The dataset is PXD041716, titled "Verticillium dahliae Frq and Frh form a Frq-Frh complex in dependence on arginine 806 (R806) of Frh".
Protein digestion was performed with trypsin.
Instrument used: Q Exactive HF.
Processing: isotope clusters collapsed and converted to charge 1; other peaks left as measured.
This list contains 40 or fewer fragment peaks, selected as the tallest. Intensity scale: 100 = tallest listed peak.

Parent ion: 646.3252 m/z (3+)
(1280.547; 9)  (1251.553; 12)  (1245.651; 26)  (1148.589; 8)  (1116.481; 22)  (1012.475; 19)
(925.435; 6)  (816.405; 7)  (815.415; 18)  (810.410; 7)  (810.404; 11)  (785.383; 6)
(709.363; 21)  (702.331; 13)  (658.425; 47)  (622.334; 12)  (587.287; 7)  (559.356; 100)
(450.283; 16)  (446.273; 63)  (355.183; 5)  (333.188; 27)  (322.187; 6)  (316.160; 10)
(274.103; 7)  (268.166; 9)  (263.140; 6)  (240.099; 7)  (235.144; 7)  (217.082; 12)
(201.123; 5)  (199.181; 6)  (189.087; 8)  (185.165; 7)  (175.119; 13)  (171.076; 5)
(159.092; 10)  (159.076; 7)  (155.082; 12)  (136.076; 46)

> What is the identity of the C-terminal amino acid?
That is arginine (R).

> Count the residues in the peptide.
It contains 18 residues.

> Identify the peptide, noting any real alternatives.
TGDQGKLDEDGYVIITGR (confidence 0.99)

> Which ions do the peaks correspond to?
immonium Y (136.076) | b2 (159.076) | y1 (175.119) | internal YV-CO (235.144) | internal YV (263.140) | b3 (274.103) | y3-NH3 (316.160) | y3 (333.188) | y4 (446.273) | y5 (559.356) | y6 (658.425) | b11 (1116.481)

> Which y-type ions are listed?
y1, y3, y4, y5 and y6.

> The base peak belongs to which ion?
m/z 559.356 is due to y5, that is, the last 5 residues (IITGR), charge 1+.